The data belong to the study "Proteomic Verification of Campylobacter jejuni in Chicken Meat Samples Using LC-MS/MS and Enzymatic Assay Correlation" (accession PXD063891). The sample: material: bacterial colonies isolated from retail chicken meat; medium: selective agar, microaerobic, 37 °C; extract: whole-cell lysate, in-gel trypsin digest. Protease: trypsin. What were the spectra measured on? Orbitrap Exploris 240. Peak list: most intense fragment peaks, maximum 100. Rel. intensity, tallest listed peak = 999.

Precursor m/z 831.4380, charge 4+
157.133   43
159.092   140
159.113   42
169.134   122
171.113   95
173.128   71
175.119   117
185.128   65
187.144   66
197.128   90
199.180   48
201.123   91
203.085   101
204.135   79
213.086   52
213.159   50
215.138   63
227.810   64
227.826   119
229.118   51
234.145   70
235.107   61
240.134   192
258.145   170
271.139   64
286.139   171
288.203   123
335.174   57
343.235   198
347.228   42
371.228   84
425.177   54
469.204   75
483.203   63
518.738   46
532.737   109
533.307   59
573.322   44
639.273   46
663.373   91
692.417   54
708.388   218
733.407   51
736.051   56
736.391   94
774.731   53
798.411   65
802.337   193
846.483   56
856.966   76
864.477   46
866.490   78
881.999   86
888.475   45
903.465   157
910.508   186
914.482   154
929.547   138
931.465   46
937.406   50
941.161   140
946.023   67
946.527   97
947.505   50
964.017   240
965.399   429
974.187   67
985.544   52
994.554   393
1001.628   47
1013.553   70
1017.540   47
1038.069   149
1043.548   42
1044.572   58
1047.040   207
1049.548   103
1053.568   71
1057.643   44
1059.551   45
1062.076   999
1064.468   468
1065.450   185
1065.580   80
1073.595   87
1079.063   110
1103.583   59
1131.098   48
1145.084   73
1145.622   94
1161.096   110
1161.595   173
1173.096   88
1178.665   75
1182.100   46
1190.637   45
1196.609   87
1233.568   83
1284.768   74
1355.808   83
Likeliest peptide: ASHEVDYYVIASPAGPYFAGGIKPVSIWLSK (almost certain)
Modifications: none
Elemental formula: C158H232N36O43
Calculated mass: 3321.7074 Da
Precursor error: +4.7 ppm
Matched intensity: 32%
Observed mass: 3321.723 Da
Order taken from the database: A1-E4, V5-D6, P16-F18, G20-I22, P24-I27
Peak annotations: {"159.092": "imm. W", "234.145": "y2", "347.228": "y3", "371.228": "internal VIAS", "425.177": "b4", "483.203": "b8(2+)", "532.737": "b9(2+)", "533.307": "y4", "639.273": "b6", "663.373": "y19(3+)", "802.337": "b7", "881.999": "y16(2+)", "910.508": "y17(2+)", "929.547": "y8", "937.406": "a8", "946.023": "y18(2+)", "946.527": "y18(2+) isotope", "965.399": "b8", "985.544": "y19-H2O(2+)", "994.554": "y19(2+)", "1038.069": "y20(2+)", "1057.643": "y9", "1059.551": "b30(3+)", "1064.468": "b9", "1073.595": "y21(2+)", "1284.768": "y12", "1355.808": "y13"}